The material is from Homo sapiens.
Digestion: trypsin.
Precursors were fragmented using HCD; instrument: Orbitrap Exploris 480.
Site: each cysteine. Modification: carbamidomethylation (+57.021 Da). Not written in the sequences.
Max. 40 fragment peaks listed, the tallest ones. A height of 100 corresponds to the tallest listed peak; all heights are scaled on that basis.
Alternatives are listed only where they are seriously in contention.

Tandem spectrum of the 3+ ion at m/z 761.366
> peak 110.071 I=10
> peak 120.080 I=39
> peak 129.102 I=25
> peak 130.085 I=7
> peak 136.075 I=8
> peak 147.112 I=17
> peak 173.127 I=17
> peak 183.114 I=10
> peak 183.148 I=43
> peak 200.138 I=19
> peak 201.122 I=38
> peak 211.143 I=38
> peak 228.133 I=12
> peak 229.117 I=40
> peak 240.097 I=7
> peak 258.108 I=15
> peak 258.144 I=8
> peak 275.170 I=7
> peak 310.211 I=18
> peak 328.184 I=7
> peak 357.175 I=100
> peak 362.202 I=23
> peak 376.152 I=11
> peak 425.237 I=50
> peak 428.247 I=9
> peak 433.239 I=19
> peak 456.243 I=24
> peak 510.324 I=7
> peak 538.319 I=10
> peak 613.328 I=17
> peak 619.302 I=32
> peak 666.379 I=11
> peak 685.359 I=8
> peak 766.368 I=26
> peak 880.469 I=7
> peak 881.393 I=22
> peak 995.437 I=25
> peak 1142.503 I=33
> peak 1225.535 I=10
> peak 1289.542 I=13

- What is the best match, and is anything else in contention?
  VEQVPIVDIM[Oxidation]FNDFGEASQK 99%

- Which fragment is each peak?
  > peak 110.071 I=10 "?"
> peak 120.080 I=39 "imm(F)"
> peak 129.102 I=25 "y1-H2O"
> peak 130.085 I=7 "y1-NH3"
> peak 136.075 I=8 "?"
> peak 147.112 I=17 "y1"
> peak 173.127 I=17 "?"
> peak 183.114 I=10 "?"
> peak 183.148 I=43 "int PI-CO"
> peak 200.138 I=19 "int QV-CO"
> peak 201.122 I=38 "a2"
> peak 211.143 I=38 "int PI"
> peak 228.133 I=12 "int QV"
> peak 229.117 I=40 "b2"
> peak 240.097 I=7 "int EQ-H2O"
> peak 258.108 I=15 "int EQ"
> peak 258.144 I=8 "y2-NH3"
> peak 275.170 I=7 "y2"
> peak 310.211 I=18 "int VPI"
> peak 328.184 I=7 "int IVD"
> peak 357.175 I=100 "b3"
> peak 362.202 I=23 "y3"
> peak 376.152 I=11 "int DIM[Oxidation]"
> peak 425.237 I=50 "int PIVD"
> peak 428.247 I=9 "a4"
> peak 433.239 I=19 "y4"
> peak 456.243 I=24 "b4"
> peak 510.324 I=7 "?"
> peak 538.319 I=10 "int PIVDI"
> peak 613.328 I=17 "?"
> peak 619.302 I=32 "y6"
> peak 666.379 I=11 "b6"
> peak 685.359 I=8 "int PIVDIM[Oxidation]"
> peak 766.368 I=26 "y7"
> peak 880.469 I=7 "b8"
> peak 881.393 I=22 "y8"
> peak 995.437 I=25 "y9"
> peak 1142.503 I=33 "y10"
> peak 1225.535 I=10 "y11-CH4SO"
> peak 1289.542 I=13 "y11"

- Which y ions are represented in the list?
  y1, y2, y3, y4, y6, y7, y8, y9, y10 and y11.